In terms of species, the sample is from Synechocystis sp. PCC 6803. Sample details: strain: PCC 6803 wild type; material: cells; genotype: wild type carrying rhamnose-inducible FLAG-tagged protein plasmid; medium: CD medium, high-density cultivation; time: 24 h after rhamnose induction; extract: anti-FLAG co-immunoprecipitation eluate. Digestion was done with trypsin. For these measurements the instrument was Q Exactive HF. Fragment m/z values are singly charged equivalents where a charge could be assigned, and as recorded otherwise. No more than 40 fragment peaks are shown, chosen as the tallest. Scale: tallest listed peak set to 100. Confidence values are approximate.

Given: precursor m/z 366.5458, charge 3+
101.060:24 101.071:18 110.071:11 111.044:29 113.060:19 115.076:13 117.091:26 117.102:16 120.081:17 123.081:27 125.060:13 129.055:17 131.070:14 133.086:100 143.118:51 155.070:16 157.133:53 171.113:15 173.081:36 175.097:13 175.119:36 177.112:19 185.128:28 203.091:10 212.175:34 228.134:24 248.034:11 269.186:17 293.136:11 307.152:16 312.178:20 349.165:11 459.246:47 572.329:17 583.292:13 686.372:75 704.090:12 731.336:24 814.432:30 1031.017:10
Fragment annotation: 175.12 = y1 +R | 312.18 = y2 +H | 459.25 = y3 +F | 572.33 = y4 +L | 686.37 = y5 +N | 814.43 = y6 +Q | 185.13 = b2 +LA | 157.13 = a2 | 101.07 = imm. Q | 110.07 = imm. H | 120.08 = imm. F
Likeliest peptide: LAVQNLFHR (confident, 99%)
Molecular formula: C50H80N16O12 | Precursor mass error: +1.3 ppm | Cleavages seen: 7 of 8 | From protein: Rubisco operon transcriptional regulator (rbcR, P73862) | Position in protein: 203-211